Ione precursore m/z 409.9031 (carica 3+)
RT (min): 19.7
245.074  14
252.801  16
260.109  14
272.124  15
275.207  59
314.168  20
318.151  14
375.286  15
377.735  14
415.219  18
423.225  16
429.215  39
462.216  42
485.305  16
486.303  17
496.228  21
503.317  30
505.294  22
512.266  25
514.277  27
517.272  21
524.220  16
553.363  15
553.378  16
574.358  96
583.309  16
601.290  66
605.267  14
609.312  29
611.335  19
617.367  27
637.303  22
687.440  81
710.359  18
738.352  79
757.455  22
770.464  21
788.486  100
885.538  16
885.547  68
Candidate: EAAAPTLAEVKK (99%)
PTMs: none
Formula: C54H94N14O18
Monoisotopic mass: 1226.6871 Da
Error: +0.3 ppm
Share of listed intensity explained: 39%
Cleavages seen: 7 of 11
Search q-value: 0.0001
Neutral mass: 1226.687 Da
Order taken from the database: E1-A3, E9-V10
Fragment annotation:
m/z 272.124: b3
m/z 275.207: y2
m/z 314.168: int. LAE
m/z 415.219: int. TLAE
m/z 485.305: y4-H2O
m/z 503.317: y4
m/z 574.358: y5
m/z 611.335: int. PTLAEV
m/z 687.440: y6
m/z 788.486: y7
m/z 885.538: y8

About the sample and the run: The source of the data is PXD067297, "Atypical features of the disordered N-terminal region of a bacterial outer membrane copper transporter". Origin (species): Caulobacter vibrioides NA1000. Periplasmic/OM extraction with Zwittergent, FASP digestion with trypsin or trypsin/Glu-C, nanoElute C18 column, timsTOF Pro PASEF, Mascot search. The sample: strain: NA1000; medium: PYE. Proteins were subjected to digestion with trypsin. Spectra were acquired on timsTOF Pro.